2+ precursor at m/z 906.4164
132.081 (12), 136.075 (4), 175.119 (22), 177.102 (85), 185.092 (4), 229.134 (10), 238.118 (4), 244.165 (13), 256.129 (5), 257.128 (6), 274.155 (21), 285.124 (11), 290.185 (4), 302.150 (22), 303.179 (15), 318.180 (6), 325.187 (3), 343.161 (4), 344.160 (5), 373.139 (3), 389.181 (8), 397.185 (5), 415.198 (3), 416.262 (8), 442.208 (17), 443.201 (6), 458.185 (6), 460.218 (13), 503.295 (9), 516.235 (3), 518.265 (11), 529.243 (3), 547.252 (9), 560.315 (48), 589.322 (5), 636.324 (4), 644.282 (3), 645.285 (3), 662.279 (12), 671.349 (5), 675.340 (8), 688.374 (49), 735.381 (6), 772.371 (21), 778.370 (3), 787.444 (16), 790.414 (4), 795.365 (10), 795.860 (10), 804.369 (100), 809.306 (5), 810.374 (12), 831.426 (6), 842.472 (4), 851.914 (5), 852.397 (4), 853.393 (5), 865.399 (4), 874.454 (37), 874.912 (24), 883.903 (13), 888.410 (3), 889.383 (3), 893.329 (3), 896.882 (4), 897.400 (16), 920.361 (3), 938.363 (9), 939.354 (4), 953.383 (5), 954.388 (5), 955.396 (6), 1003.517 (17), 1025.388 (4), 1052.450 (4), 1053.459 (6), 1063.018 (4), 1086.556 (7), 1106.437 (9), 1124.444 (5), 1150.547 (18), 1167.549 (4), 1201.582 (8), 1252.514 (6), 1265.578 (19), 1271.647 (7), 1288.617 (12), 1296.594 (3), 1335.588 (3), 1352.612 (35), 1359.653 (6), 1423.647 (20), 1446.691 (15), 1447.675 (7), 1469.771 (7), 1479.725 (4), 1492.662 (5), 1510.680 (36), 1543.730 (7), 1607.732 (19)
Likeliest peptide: [+57.0215]-FPSASDM[+15.9949]ESVQGSIQR 65%
Annotation: y(1) 175.119 | a(1) 177.102 | PS internal 185.092 | PSA-H2O internal 238.118 | PSA internal 256.129 | a(2) 274.155 | b(2) 302.150 | y(2) 303.179 | PSAS internal 343.161 | b(3) 389.181 | y(3) 416.262 | b(4)-H2O 442.208 | PSASD internal 458.185 | b(4) 460.218 | y(4) 503.295 | b(5)-H2O 529.243 | b(5) 547.252 | y(5) 560.315 | b(6) 662.279 | y(6)-NH3 671.349 | y(6) 688.374 | y(15)-CH4SO 2+ 772.371 | y(7) 787.444 | y(15)-H2O 2+ 795.365 | y(15)-NH3 2+ 795.860 | y(15) 2+ 804.369 | b(7) 809.306 | b(8) 938.363 | y(9) 1003.517 | b(9) 1025.388 | y(10)-CH4SO 1086.556 | b(10)-H2O 1106.437 | y(10) 1150.547 | y(11)-CH4SO 1201.582 | b(11) 1252.514 | y(11) 1265.578 | y(12)-CH4SO 1288.617 | y(12)-NH3 1335.588 | y(12) 1352.612 | y(13)-CH4SO 1359.653 | y(13) 1423.647 | y(14)-H2O 1492.662 | y(14) 1510.680 | y(15)-CH4SO 1543.730 | y(15) 1607.732

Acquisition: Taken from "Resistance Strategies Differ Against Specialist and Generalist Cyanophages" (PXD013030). Experimental condition: organism: Synechococcus; treatment: cyanophage infection. Digest: trypsin. MS/MS on Q Exactive, fragmentation by HCD.